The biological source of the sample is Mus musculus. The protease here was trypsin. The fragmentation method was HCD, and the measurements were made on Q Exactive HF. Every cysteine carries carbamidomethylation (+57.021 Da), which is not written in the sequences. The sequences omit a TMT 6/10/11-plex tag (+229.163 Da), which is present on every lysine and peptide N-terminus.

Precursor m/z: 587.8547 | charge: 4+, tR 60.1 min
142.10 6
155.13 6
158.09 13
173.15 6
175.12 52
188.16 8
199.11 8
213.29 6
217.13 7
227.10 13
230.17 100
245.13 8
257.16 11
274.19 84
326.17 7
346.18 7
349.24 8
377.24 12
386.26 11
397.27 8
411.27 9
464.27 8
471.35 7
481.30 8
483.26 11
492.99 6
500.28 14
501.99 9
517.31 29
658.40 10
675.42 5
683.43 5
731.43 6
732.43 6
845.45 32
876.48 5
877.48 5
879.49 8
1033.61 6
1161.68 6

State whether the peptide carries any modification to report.
Nope.

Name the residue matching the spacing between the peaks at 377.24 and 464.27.
Taking the difference yields 87.03, in agreement with serine (S), residue mass 87.03.

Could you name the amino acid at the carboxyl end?
The residue is arginine (R).

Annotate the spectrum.
158.09 y1-NH3, 175.12 y1, 199.11 int TP, 217.13 int PF-CO, 227.10 int PE, 230.17 tag ion, 245.13 int PF, 257.16 y2-NH3, 274.19 y2, 326.17 int PDL, 346.18 int PFT, 349.24 a1, 377.24 b1, 411.27 b3²⁺, 464.27 b2, 471.35 int LK, 483.26 y4-NH3, 500.28 y4, 501.99 b7³⁺, 517.31 b5²⁺, 658.40 y9²⁺, 683.43 int KPDL, 845.45 y7, 1033.61 b5

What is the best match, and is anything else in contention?
FSKPDLKPFTPEVR (confident, 99%)